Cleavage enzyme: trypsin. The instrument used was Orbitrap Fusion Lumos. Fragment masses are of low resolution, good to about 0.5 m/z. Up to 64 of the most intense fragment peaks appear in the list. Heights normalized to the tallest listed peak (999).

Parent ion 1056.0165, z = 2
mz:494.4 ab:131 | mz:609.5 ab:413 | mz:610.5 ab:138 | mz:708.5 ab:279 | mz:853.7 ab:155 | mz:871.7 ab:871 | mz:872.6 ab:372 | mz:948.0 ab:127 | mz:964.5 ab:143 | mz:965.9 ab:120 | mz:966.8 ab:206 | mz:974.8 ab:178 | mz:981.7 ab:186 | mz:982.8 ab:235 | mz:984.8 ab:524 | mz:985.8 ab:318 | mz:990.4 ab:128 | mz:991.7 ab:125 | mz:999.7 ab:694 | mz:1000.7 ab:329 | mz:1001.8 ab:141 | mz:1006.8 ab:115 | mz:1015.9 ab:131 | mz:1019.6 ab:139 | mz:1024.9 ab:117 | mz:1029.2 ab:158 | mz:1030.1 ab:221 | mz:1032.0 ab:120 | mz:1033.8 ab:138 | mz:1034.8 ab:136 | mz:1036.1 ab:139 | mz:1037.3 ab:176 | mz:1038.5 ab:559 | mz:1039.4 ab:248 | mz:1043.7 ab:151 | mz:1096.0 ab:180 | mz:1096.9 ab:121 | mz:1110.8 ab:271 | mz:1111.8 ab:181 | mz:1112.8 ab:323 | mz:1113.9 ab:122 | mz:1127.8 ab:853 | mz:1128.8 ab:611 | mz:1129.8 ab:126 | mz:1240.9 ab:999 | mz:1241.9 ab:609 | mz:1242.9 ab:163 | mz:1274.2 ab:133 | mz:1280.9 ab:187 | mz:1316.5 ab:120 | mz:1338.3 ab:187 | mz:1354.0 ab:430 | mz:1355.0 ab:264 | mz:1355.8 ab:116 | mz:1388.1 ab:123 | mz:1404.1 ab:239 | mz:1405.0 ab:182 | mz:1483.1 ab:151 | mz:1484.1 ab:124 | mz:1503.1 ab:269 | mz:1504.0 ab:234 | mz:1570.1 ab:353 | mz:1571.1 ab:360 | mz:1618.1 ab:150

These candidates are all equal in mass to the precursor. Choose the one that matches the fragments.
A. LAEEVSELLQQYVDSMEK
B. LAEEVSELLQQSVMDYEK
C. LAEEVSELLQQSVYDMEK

Option A: LAEEVSELLQQYVDSMEK. The b and y ion matches total 15 for A, 9 for B and 9 for C.

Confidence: firm, 99%
Peak annotations: y4 = 494.4; y5 = 609.5; y6 = 708.5; y8 = 999.7; y9 = 1127.8; y10 = 1240.9; y11 = 1354.0; y12 = 1483.1; y13 = 1570.1; b9 = 984.8; b10 = 1112.8; b12 = 1404.1; b13 = 1503.1; b14 = 1618.1; y8-H2O = 981.7; y9-NH3 = 1110.8; b8-H2O = 853.7; b9-H2O = 966.8; y7 or b8 = 871.7; y5 isotope = 610.5; b9 isotope = 985.8; y8 isotope = 1000.7; y9-NH3 isotope = 1111.8; b10 isotope = 1113.9; y9 isotope = 1128.8; y10 isotope = 1241.9; y11 isotope = 1355.0; b12 isotope = 1405.0; y12 isotope = 1484.1; b13 isotope = 1504.0; y13 isotope = 1571.1